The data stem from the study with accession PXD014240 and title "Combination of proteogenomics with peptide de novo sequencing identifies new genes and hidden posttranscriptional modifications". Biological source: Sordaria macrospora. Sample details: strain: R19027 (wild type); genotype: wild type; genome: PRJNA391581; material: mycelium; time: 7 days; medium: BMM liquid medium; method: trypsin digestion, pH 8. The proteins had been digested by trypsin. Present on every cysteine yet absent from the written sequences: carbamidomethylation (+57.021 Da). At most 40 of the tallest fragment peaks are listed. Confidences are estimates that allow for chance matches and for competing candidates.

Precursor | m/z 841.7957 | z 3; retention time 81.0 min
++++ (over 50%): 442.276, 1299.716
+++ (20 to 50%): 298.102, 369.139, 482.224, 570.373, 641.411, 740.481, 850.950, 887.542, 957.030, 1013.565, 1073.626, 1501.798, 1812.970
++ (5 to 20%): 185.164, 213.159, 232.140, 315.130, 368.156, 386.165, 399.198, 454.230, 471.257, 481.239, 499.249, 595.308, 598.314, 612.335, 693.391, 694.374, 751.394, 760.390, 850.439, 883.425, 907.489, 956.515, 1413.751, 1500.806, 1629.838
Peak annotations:
y2: 232.140
y4: 442.276
y5: 570.373
y6: 641.411
y7: 740.481
y8: 887.542
y9: 1073.626
y11: 1299.716
y12: 1413.751
y13: 1500.806
y15²⁺: 850.439
y16: 1812.970
y17²⁺: 956.515
b3: 315.130
b4: 386.165
b5: 499.249
b6: 612.335
b3-NH3: 298.102
b4-H2O: 368.156
b4-NH3: 369.139
b5-H2O: 481.239
b5-NH3: 482.224
b6-NH3: 595.308
b7-H2O: 693.391
b7-NH3: 694.374
a5: 471.257
IV-CO internal: 185.164
IV internal: 213.159
y13 M+1: 1501.798
Best candidate: QGEAIIVIAQSNPEWFVAKPIGR (prob. 0.99)
Modified residues: none
Molecular formula: C116H183N31O32
Theoretical neutral mass: 2522.3645 Da
Precursor error: +0.3 ppm
Bonds covered: 16 of 22
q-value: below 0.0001
Protein's organism: Sordaria macrospora